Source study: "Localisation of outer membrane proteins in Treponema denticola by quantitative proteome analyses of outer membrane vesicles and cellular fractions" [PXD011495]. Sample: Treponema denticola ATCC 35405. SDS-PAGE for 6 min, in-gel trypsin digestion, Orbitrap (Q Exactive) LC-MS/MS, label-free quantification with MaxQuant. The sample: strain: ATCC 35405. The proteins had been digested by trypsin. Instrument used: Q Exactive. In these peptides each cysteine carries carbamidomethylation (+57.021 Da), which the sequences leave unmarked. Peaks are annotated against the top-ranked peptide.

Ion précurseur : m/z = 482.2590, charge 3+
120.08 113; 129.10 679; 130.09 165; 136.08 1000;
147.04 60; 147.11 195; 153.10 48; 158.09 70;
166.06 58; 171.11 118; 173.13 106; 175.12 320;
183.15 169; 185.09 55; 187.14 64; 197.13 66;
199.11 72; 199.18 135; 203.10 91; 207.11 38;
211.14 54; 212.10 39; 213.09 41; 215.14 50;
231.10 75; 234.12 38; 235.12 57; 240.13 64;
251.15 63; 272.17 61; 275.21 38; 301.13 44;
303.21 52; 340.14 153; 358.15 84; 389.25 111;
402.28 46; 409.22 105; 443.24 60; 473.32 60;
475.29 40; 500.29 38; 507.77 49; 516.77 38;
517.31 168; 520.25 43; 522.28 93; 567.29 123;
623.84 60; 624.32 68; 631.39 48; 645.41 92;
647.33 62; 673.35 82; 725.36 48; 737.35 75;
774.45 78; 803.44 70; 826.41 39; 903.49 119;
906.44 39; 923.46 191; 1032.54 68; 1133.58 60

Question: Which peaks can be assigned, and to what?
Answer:
y1-17: 158.09
a2: 171.11
y1: 175.12
b2: 199.11
y3: 389.25
y7-18^2+: 443.24
y4-17: 500.29
y8-18^2+: 507.77
y8^2+: 516.77
y4: 517.31
b9-17^2+: 520.25
y9^2+: 567.29
y10^2+: 623.84
y5: 645.41
y6: 774.45
y7: 903.49
y8: 1032.54
y9: 1133.58

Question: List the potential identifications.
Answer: TPLTEEEKQTIR
Assignment confidence: very strong, 99%
Likely co-fragmented peptide: YGYHPTTSQSFR, charge 3, m/z 481.89; its peaks: y3 409.22, y5 624.32, y6 725.36, y7 826.41, y8 923.46